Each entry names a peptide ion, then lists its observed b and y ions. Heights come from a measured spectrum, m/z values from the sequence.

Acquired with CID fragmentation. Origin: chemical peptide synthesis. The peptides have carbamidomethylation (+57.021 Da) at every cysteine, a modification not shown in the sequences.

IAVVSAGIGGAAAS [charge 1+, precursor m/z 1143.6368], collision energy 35
541.33   0.010 = b6
546.29   0.020 = y7
598.36   0.060 = b7
603.31   0.080 = y8
674.35   0.050 = y9
711.44   0.130 = b8
761.38   0.100 = y10
768.46   0.050 = b9
825.48   0.070 = b10
860.45   0.070 = y11
896.52   0.420 = b11
959.52   0.030 = y12
967.56   0.660 = b12
1038.59   1.000 = b13

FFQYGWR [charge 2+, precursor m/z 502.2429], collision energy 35
175.12   0.050 = y1
295.14   0.290 = b2
355.17   0.080 = y5 2+
361.20   0.060 = y2
418.22   0.250 = y3
423.20   0.210 = b3
428.71   0.070 = y6 2+
581.28   0.590 = y4
586.27   0.080 = b4
643.29   0.040 = b5
709.34   1.000 = y5
829.37   0.040 = b6
856.41   0.060 = y6

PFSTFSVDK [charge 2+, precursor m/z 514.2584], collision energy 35
245.13   0.220 = b2
262.14   0.030 = y2
332.16   0.050 = b3
433.21   0.010 = b4
448.24   0.060 = y4
580.28   0.020 = b5
595.31   0.080 = y5
696.36   0.100 = y6
766.38   0.020 = b7
783.39   1.000 = y7
881.40   0.070 = b8
930.46   0.210 = y8

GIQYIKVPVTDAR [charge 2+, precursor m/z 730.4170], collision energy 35
246.16   0.460 = y2
299.17   0.200 = b3
361.18   0.020 = y3
443.26   0.020 = y8 2+
462.23   0.360 = y4
499.81   0.030 = b9 2+
561.30   0.050 = y5
575.32   0.300 = b5
581.33   0.210 = y10 2+
607.84   0.010 = b11 2+
643.36   0.090 = b12 2+
645.36   0.350 = y11 2+
658.35   1.000 = y6
701.91   0.260 = y12 2+
703.41   0.090 = b6
757.42   0.870 = y7
802.48   0.790 = b7
885.52   0.960 = y8
998.60   0.280 = y9
1099.65   0.030 = b10
1161.66   0.200 = y10
1214.68   0.570 = b11
1285.72   0.030 = b12
1289.72   0.060 = y11

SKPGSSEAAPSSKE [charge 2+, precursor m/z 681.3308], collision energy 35
216.13   0.090 = b2
276.16   0.040 = y2
345.18   0.010 = y7 2+
363.19   0.030 = y3
450.22   0.040 = y4
547.27   0.310 = y5
573.77   1.000 = y12 2+
607.80   0.280 = b13 2+
618.31   0.180 = y6
637.81   0.110 = y13 2+
673.32   0.200 = b7
689.35   0.030 = y7
744.35   0.040 = b8
815.39   0.270 = b9
818.39   0.010 = y8
905.42   0.030 = y9
912.44   0.030 = b10
992.45   0.010 = y10
999.47   0.110 = b11
1049.47   0.040 = y11
1086.51   0.030 = b12
1146.53   0.780 = y12

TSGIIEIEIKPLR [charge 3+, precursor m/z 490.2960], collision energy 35
189.09   0.060 = b2
246.11   0.020 = b3
313.72   0.020 = y5 2+
359.19   0.060 = b4
385.26   0.020 = y3
434.78   0.050 = y7 2+
472.28   0.020 = b5
499.31   0.070 = y8 2+
555.85   0.630 = y9 2+
612.39   0.060 = y10 2+
640.90   1.000 = y11 2+
684.42   0.080 = y12 2+

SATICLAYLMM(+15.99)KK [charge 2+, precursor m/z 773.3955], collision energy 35
260.12   0.110 = b3
275.21   0.030 = y2
373.21   0.040 = b4
415.22   0.030 = y6 2+
422.24   0.150 = y3
450.74   0.010 = y7 2+
507.28   0.020 = y8 2+
533.24   0.040 = b5
553.28   0.400 = y4
587.30   0.340 = y9 2+
643.84   0.430 = y10 2+
646.32   0.040 = b6
666.37   0.450 = y5
694.36   0.790 = y11 2+
700.34   0.100 = b12 2+
717.36   0.110 = b7
729.88   0.100 = y12 2+
829.43   0.780 = y6
880.42   0.090 = b8
900.47   0.870 = y7
993.51   0.100 = b9
1013.55   0.590 = y8
1124.55   0.040 = b10
1173.58   1.000 = y9
1271.58   0.040 = b11
1286.67   0.160 = y10
1387.71   0.040 = y11
1399.68   0.060 = b12

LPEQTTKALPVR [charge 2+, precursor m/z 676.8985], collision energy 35
340.19   0.050 = b3
371.24   0.220 = y3
443.28   0.020 = y8 2+
468.25   0.040 = b4
484.32   0.170 = y4
507.31   0.150 = y9 2+
540.31   0.010 = b10 2+
555.36   0.290 = y5
569.29   0.050 = b5
571.83   0.190 = y10 2+
589.84   0.010 = b11 2+
620.36   1.000 = y11 2+
683.46   0.100 = y6
784.50   0.160 = y7
798.44   0.080 = b7
869.47   0.080 = b8
885.55   0.200 = y8
982.56   0.140 = b9
1013.61   0.130 = y9
1142.65   0.090 = y10
1178.68   0.050 = b11

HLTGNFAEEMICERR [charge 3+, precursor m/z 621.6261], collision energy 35
251.15   0.100 = b2
331.22   0.020 = y2
432.71   0.030 = y6 2+
497.23   0.020 = y7 2+
597.27   0.010 = y9 2+
756.34   0.120 = y12 2+
766.83   0.020 = b13 2+
806.86   1.000 = y13 2+
844.88   0.030 = b14 2+
863.41   0.310 = y14 2+
864.42   0.020 = y6
870.41   0.010 = b8
999.45   0.010 = b9

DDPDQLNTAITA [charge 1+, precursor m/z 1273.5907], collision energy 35
684.28   0.030 = b6
798.33   0.040 = b7
899.37   0.080 = b8
970.41   0.340 = b9
1043.54   0.090 = y10
1083.50   1.000 = b10
1158.56   0.010 = y11
1184.54   0.380 = b11